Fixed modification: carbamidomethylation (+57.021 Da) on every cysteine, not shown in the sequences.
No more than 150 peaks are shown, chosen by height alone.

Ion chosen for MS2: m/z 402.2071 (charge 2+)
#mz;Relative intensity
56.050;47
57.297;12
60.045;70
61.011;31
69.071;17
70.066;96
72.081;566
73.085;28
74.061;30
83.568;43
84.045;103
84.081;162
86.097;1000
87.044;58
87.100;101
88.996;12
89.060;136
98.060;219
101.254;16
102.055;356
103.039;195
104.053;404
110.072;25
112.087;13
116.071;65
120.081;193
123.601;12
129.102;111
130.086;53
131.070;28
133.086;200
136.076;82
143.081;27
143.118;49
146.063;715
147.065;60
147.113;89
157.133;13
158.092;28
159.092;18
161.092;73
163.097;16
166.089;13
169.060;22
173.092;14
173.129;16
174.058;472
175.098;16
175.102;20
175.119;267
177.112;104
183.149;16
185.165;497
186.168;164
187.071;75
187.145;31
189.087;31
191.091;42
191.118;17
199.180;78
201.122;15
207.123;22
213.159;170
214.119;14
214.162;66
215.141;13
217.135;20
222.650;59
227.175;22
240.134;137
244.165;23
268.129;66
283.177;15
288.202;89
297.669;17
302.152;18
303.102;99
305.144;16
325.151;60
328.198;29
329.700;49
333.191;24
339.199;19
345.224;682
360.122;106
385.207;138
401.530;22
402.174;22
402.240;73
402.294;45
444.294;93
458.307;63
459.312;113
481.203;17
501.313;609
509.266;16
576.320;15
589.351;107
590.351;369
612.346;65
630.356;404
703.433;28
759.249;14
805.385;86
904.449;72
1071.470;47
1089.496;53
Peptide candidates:
  (ac)-MEGVGLR (0.99)
Mods: acetylation on the N-terminus; Mass error: -1.3 ppm; Explained intensity: 55%; Backbone bonds with an ion: 6 of 6; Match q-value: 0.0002; From protein: Alkaline/neutral invertase CINV1 (CINV1, Q9LQF2); Residues: 1-7; Protein's organism: Arabidopsis thaliana
Marked peaks:
72.081 imm V
73.085 imm V isotope
84.045 imm E-H2O
86.097 imm L/I
87.100 imm L/I isotope
102.055 imm E
104.053 imm M
112.087 imm R-NH3
146.063 a_1
147.065 a_1 isotope
158.092 y_1-NH3
169.060 int(EG-H2O)
174.058 b_1
175.119 y_1
187.071 int(EG)
214.119 int(GVG)
222.650 y_4^2
288.202 y_2
303.102 b_2
328.198 y_3-NH3
345.224 y_3
360.122 b_3
444.294 y_4
501.313 y_5
612.346 y_6-H2O
630.356 y_6

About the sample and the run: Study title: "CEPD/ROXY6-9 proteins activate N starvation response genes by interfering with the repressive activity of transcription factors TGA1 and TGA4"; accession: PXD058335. Organism of origin: Arabidopsis thaliana. Proteins were subjected to digestion with trypsin. Instrument used: Q Exactive HF. These are deconvoluted peaks, so an ion of higher charge, the precursor included, can appear at its 1+ m/z.